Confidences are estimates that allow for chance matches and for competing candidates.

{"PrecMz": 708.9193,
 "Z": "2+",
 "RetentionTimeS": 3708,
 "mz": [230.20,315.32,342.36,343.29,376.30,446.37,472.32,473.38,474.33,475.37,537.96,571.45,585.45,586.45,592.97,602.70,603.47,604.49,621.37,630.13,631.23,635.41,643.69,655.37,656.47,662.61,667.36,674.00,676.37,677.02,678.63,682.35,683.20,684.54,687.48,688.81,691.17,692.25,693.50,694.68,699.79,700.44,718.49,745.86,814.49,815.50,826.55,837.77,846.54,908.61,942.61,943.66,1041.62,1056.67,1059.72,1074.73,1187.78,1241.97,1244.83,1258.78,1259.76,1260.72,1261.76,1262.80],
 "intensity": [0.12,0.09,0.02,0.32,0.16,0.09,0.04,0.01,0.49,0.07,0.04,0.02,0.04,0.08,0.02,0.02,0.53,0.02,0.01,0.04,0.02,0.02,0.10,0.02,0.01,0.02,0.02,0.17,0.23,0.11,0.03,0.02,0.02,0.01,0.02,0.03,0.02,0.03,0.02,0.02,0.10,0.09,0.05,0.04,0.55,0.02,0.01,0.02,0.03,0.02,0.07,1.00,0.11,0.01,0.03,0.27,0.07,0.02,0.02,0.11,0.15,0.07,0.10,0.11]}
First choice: [+229.1629]-LMPQDQVK[+229.1629] [very strong, 99%]
Elemental formula: C57[13C]8H111N13[15N]2O17S; Theoretical neutral mass: 1415.8212 Da; Protein match: Microtubule organization protein AKNA (AKNA, Q7Z591); Observed mass: 1415.824 Da; Residues whose order the peaks leave open: none
Fragment annotation: 376.30 [y1], 475.37 [y2], 603.47 [y3], 718.49 [y4], 846.54 [y5], 943.66 [y6], 472.32 [y6 2+], 1074.73 [y7], 537.96 [y7 2+], 343.29 [b1], 474.33 [b2], 571.45 [b3], 814.49 [b5], 942.61 [b6], 1041.62 [b7], 585.45 [y3-H2O], 586.45 [y3-NH3], 1056.67 [y7-H2O], 315.32 [a1], 446.37 [a2], 699.79 [precursor-H2O 2+], 604.49 [y3 isotope], 815.50 [b5 isotope]

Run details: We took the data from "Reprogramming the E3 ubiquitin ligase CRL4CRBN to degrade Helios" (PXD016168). Origin (species): Homo sapiens. Sample details: run type: fraction series; strain: Jurkat; material: cells; health: T-cell acute lymphoblastic leukemia cell line; time: 4 hours; tmt channels: vehicle (DMSO) x3, ALV1 1 µM, ALV2 1 µM; fraction: 17. Protein cleavage by trypsin. Fragmentation: CID; instrument: Orbitrap Fusion Lumos. Low-resolution MS/MS; allow 0.5 m/z on fragment masses.